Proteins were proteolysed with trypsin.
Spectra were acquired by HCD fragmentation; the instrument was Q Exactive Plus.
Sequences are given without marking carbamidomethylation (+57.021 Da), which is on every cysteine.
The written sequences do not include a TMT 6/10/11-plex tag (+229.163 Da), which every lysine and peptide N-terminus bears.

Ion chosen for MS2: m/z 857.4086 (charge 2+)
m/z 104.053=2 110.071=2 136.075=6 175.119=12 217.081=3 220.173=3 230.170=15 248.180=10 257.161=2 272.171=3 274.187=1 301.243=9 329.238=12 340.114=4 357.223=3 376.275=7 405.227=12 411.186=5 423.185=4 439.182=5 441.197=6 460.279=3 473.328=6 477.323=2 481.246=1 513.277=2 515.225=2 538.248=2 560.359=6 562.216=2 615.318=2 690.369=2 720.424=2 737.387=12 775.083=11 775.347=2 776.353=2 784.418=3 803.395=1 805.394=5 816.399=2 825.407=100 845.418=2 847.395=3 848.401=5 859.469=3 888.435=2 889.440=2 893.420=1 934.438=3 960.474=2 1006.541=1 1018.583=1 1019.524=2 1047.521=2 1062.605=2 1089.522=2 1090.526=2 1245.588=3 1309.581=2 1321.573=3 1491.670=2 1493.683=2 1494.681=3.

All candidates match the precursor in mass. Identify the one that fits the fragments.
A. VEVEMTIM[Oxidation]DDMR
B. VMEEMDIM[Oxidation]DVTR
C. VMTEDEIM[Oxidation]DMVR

Candidate C. Matched b and y ions by option: 2 for A, 3 for B and 10 for C.

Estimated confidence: confident
Fragment ions: {"825.407": "precursor-CH4SO++", "230.170": "cleaved tag", "175.119": "y1", "329.238": "b1", "405.227": "y3", "301.243": "a1", "848.401": "precursor-H2O++", "805.394": "b5", "934.438": "b6", "1321.573": "y11-CH4SO", "460.279": "b2", "1245.588": "b9-CH4SO", "845.418": "y7-CH4SO", "1019.524": "a7", "257.161": "y2-NH3", "104.053": "imm M", "1047.521": "b7", "690.369": "b4", "1309.581": "b9", "274.187": "y2"}
Apparently also in the isolation window: DGSTQEIEYDSLILCTGANPR, 3+, precursor 856.75. Ions: y2 272.171, y6 615.318, y7 775.347, b6 847.395, y8 888.435, b8 1089.522